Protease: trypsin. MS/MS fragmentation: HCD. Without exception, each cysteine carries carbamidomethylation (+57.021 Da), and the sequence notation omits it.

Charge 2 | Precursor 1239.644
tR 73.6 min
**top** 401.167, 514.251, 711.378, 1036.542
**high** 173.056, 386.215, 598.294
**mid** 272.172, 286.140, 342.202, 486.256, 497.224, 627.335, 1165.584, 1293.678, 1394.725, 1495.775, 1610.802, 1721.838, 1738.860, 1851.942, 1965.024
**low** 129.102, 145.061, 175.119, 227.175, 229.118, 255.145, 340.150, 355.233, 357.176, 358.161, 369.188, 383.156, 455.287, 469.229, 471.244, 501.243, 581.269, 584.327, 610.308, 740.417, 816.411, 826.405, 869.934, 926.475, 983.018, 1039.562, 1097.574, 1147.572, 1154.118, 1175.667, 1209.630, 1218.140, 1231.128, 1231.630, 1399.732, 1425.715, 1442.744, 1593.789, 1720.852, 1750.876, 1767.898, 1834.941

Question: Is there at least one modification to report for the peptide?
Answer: Yes. To report: carbamylation on the N-terminus.

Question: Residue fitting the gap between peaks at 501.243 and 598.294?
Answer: The distance between the peaks is 97.051, which fits the residue mass of proline (P), 97.053.

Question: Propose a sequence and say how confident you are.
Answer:
#1 [Carbamyl]-ELDILLQDTTKEPLDLPDNPR | 0.99

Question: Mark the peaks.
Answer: 401.167: b3 | 711.378: y6 | 514.251: b4 | 1036.542: y9 | 386.215: y3 | 598.294: y5 | 173.056: b1 | 627.335: b5 | 1610.802: y14 | 1165.584: y10 | 1738.860: y15 | 1495.775: y13 | 1851.942: y16 | 486.256: a4 | 272.172: y2 | 1721.838: y15-NH3 | 1293.678: y11 | 1394.725: y12 | 342.202: LDI internal | 286.140: b2 | 1965.024: y17 | 826.405: y7 | 1231.630: precursor-NH3++ isotope | 926.475: y16++ | 369.188: y3-NH3 | 175.119: y1 | 455.287: LDIL internal | 1442.744: b12 | 983.018: y17++ | 1720.852: y15-H2O | 145.061: a1 | 1767.898: b15 | 1147.572: y10-H2O | 229.118: LD internal | 227.175: IL internal | 1231.128: precursor-NH3++ | 1039.562: y18++ | 869.934: y15++ | 1425.715: b12-NH3 | 740.417: b6 | 1750.876: b15-NH3 | 255.145: y2-NH3 | 357.176: LQD internal | 581.269: y5-NH3 | 383.156: b3-H2O | 355.233: LLQ internal | 501.243: y4

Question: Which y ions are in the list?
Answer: y1, y2, y3, y4, y5, y6, y7, y9, y10, y11, y12, y13, y14, y15, y16, y17 and y18.

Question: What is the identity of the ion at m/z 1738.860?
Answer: The ion observed at m/z 1738.860 is y15. It represents the last 15 residues (QDTTKEPLDLPDNPR), charge 1+.